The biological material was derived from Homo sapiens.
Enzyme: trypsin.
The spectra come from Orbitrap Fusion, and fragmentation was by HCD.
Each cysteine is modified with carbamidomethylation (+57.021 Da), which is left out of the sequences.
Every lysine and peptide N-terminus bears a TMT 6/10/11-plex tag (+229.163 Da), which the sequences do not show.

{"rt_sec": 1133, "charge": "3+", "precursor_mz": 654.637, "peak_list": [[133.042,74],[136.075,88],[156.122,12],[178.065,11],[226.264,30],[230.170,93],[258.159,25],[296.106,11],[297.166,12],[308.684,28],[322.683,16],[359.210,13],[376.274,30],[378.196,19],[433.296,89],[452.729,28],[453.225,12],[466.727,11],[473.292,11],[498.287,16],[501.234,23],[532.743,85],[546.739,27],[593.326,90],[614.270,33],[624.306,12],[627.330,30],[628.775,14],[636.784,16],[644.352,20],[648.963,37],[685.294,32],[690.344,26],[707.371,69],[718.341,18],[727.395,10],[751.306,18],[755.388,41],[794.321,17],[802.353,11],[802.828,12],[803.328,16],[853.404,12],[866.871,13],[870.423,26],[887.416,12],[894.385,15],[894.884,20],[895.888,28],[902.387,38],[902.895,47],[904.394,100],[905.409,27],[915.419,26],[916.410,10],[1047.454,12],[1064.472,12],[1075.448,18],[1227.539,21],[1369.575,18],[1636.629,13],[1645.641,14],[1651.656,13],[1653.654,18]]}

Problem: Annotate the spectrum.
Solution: {"376.27": "y1 +K", "433.30": "y2 +G", "593.33": "y3 +C", "297.17": "y3^2", "707.37": "y4 +N", "870.42": "y5 +Y", "802.35": "y10^2", "359.21": "b1 +E", "258.16": "b2^2 +R", "644.35": "b3 +E", "322.68": "b3^2", "466.73": "b5^2 +QC", "546.74": "b6^2 +C", "1369.58": "b8 +YN", "685.29": "b8^2", "690.34": "y4-17", "853.40": "y5-17", "498.29": "b2-17", "627.33": "b3-17", "755.39": "b4-17", "378.20": "b4-17^2", "915.42": "b5-17", "1075.45": "b6-17", "648.96": "precursor-17^3", "133.04": "imm C(cam)", "136.08": "imm Y", "230.17": "intact tag"}

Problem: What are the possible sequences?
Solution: EREQCCYNCGK
Assignment confidence: 99%

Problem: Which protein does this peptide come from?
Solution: CCHC-type zinc finger nucleic acid binding protein (CNBP, P62633), residues 93 to 103.

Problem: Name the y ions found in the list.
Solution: y1, y2, y3, y4, y5 and y10.

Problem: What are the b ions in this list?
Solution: b1, b2, b3, b5, b6 and b8.

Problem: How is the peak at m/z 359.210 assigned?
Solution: Peak at m/z 359.210, assigned b1: the first residue (E), charge 1+.